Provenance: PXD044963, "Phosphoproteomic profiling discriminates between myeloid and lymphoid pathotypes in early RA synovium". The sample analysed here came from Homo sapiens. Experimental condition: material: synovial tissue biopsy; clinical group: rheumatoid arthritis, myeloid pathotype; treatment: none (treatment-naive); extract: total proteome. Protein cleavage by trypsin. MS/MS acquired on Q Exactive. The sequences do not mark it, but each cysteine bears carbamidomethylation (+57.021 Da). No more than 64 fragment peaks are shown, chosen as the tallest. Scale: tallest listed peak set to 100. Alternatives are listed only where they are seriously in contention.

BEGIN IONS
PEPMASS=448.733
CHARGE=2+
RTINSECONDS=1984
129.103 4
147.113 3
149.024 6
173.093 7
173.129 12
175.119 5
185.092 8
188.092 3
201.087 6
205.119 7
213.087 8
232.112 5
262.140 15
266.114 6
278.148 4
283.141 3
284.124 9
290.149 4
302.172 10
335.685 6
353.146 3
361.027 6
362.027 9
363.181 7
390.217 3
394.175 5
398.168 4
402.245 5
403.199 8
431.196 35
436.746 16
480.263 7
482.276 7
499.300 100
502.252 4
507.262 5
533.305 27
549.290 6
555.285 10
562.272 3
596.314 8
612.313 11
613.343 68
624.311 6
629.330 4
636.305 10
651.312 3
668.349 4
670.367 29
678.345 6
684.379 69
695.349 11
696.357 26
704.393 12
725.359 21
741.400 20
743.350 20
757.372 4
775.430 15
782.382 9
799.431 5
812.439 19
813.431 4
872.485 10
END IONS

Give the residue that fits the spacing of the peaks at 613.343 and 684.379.
Between the peaks lies a gap of 71.036, matching alanine (A), for which the residue mass is 71.037.

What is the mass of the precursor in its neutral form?
895.451 Da, calculated as (m/z − 1.00728) × 2.

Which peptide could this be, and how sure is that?
N[Deamidated]PANPVQR, 98%

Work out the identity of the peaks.
y1 175.12
a2 185.09
b2 213.09
b3-H2O 266.11
int. PAN 283.14
b3 284.12
b4 398.17
y3 402.25
y4-NH3 482.28
y4 499.30
y5-NH3 596.31
y5 613.34
y6 684.38

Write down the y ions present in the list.
y1, y3, y4, y5 and y6.